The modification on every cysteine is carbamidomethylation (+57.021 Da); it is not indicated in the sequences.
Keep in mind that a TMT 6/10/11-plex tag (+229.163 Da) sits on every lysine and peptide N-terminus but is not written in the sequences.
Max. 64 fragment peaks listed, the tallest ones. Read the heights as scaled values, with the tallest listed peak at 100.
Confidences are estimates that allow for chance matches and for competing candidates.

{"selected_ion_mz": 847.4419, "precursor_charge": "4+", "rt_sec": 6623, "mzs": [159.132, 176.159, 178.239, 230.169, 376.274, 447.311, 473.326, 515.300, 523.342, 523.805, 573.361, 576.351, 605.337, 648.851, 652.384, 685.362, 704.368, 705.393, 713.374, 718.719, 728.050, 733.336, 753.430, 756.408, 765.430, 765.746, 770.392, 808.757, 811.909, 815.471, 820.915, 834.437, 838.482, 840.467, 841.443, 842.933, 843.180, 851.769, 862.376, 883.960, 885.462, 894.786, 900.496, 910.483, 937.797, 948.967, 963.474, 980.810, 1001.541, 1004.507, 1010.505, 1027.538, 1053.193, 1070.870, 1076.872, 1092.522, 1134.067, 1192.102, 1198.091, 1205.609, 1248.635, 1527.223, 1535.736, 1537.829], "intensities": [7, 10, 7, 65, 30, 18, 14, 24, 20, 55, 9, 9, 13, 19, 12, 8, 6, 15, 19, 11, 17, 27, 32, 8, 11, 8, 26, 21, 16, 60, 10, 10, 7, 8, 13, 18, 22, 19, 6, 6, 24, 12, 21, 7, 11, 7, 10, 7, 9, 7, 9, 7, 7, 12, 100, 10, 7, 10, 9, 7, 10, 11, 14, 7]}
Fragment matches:
376.274	y1 +K
447.311	y2 +A
576.351	y3 +E
705.393	y4 +E
834.437	y5 +E
963.474	y6 +E
1092.522	y7 +E
1205.609	y8 +L
910.483	y11 2+ +KEQ
885.462	y16 3+
1010.505	y19 3+ +MED
733.336	b4
862.376	b5 +E
1027.538	b11 2+
685.362	b11 3+
728.050	b12 3+ +Q
765.746	b13 3+ +L
808.757	b14 3+ +E
851.769	b15 3+ +E
894.786	b16 3+ +E
937.797	b17 3+ +E
980.810	b18 3+ +E
842.933	precursor-H2O 4+
843.180	precursor-NH3 4+
230.169	cleaved tag
Proposed peptide: QMEDEKNSFKEQLEEEEEAK
Match probability: 99%
Chemical formula: C134[13C]16H240N30[15N]4O51S
Calculated monoisotopic mass: 3385.7371 Da
Precursor error: +0.4 ppm
Share of listed intensity explained: 38%
Bonds covered: 13 of 19
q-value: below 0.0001
Species: Felis catus

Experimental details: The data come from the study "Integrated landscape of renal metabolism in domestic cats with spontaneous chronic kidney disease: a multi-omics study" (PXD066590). The biological material was derived from Felis catus. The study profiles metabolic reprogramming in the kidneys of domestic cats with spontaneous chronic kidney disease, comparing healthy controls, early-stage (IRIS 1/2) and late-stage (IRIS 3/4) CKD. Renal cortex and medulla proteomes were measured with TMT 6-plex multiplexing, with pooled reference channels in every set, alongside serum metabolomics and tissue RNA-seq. Digestion protease: trypsin. Which instrument? Orbitrap Fusion Lumos.